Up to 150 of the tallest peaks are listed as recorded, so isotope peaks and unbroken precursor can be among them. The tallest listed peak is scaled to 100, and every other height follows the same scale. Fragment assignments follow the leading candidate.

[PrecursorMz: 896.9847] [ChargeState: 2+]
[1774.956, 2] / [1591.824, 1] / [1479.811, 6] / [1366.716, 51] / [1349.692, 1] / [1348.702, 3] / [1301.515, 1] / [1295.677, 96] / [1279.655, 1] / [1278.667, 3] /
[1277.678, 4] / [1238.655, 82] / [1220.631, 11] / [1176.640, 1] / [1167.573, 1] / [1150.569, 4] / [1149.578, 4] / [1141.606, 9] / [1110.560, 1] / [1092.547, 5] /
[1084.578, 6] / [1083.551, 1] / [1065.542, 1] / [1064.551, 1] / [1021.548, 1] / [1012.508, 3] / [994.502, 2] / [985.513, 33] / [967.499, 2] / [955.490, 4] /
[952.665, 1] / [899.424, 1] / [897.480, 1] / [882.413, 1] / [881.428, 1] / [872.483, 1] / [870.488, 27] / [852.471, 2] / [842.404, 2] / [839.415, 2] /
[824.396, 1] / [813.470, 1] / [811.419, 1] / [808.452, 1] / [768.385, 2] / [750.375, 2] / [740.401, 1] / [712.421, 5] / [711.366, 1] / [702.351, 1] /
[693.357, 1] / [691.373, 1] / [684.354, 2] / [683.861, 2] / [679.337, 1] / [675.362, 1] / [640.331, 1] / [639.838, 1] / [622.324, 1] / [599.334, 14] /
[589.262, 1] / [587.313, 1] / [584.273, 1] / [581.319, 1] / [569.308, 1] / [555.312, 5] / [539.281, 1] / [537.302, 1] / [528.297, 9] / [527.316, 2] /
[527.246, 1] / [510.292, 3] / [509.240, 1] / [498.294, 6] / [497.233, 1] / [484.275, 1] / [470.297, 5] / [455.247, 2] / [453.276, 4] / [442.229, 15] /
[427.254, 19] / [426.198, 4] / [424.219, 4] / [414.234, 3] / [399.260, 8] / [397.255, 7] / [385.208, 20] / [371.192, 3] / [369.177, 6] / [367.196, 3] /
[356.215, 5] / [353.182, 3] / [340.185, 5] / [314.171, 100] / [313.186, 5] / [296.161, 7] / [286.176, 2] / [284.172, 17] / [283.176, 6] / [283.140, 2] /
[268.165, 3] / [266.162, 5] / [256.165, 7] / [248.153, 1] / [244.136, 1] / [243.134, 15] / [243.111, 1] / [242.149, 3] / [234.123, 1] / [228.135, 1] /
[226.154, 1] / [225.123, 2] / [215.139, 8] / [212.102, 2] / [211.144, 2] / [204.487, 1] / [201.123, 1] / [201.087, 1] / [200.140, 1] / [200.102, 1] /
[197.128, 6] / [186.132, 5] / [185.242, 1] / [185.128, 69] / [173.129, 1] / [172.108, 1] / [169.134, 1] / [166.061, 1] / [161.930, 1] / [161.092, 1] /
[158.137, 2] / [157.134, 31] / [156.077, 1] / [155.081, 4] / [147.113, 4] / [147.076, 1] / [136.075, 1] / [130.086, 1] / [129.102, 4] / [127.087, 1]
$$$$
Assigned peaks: 147.113 (y1), 284.172 (y2), 397.255 (y3), 528.297 (y4), 599.334 (y5), 712.421 (y6), 813.470 (y7), 870.488 (y8), 985.513 (y9), 1084.578 (y10), 1141.606 (y11), 1238.655 (y12), 1295.677 (y13), 1366.716 (y14), 683.861 (y14 2+), 1479.811 (y15), 740.401 (y15 2+), 185.128 (b2), 314.171 (b3), 427.254 (b4), 498.294 (b5), 555.312 (b6), 808.452 (b9), 129.102 (y1-H2O), 130.086 (y1-NH3), 266.162 (y2-H2O), 852.471 (y8-H2O), 967.499 (y9-H2O), 1277.678 (y13-H2O), 1348.702 (y14-H2O), 1591.824 (y16-NH3), 296.161 (b3-H2O), 537.302 (b6-H2O), 691.373 (b8-H2O), 157.134 (a2), 286.176 (a3), 399.260 (a4), 470.297 (a5), 527.316 (a6), 127.087 (internal-GP-CO), 155.081 (internal-GP), 197.128 (internal-TI-H2O), 212.102 (internal-GPG), 215.139 (internal-TI), 225.123 (internal-LE-H2O), 242.149 (internal-IAG), 243.134 (internal-LE), 283.140 (internal-AGPG), 356.215 (internal-LEI), 369.177 (internal-PGVD), 371.192 (internal-EIAG), 426.198 (internal-PGVDG), 527.246 (internal-PGVDGT), 158.137 (a2 iso1), 186.132 (b2 iso1), 244.136 (internal-LE iso1)
Candidate: ALEIAGPGVDGTIAMLHK
How sure: secure, 99%
Formula: C79H133N21O24S; Precursor error: -0.3 ppm; Explained intensity: 81%; Bonds covered: 16 of 17; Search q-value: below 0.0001; Observed mass: 1791.955 Da

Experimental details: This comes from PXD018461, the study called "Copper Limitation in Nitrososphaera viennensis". Origin (species): Nitrososphaera viennensis EN76. Experimental condition: strain: EN76; material: cells; treatment: copper limitation (TETA chelator); time: 13 days; extract: TRIzol protein extract. Protease: trypsin. The instrument in this experiment was Q Exactive Plus. Processing: isotope clusters collapsed and converted to charge 1; other peaks left as measured.